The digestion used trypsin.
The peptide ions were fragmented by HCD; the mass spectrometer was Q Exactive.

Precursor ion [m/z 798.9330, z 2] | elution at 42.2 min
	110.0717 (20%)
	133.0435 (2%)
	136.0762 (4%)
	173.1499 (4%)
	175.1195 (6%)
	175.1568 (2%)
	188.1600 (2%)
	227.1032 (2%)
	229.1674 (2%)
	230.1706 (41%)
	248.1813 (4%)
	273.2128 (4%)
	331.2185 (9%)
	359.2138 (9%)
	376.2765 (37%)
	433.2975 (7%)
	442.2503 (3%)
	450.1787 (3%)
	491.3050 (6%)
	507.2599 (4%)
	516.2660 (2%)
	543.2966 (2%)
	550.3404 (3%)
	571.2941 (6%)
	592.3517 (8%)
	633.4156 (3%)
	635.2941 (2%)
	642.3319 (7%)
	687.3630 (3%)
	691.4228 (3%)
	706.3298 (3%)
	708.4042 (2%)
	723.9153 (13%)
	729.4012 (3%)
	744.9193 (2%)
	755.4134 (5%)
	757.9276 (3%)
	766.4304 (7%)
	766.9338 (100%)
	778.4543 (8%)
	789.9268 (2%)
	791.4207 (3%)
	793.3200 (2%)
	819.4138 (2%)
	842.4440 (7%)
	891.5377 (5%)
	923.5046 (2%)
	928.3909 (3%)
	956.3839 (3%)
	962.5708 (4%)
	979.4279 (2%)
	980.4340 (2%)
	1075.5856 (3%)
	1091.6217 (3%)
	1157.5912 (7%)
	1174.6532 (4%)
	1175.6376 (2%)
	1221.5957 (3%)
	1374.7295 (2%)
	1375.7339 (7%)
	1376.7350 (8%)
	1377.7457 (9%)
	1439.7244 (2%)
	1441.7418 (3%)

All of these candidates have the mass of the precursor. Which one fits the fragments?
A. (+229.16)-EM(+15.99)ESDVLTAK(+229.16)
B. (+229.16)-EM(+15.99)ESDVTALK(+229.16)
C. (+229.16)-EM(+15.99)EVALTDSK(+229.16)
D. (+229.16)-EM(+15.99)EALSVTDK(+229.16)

D
Tally of matched b and y ions: 6 for A, 6 for B, 6 for C and 13 for D.

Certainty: 99%
Assignments:
- 376.2765: y1
- 491.3050: y2
- 592.3517: y3
- 691.4228: y4
- 778.4543: y5
- 891.5377: y6
- 962.5708: y7
- 1091.6217: y8
- 359.2138: b1
- 635.2941: b3
- 706.3298: b4
- 819.4138: b5
- 1221.5957: b9
- 1174.6532: y9-CH4SO
- 442.2503: b2-CH4SO
- 571.2941: b3-CH4SO
- 642.3319: b4-CH4SO
- 755.4134: b5-CH4SO
- 842.4440: b6-CH4SO
- 1157.5912: b9-CH4SO
- 331.2185: a1
- 791.4207: a5
- 766.9338: parent-CH4SO^2+
- 789.9268: parent-H2O^2+
- 230.1706: tag ion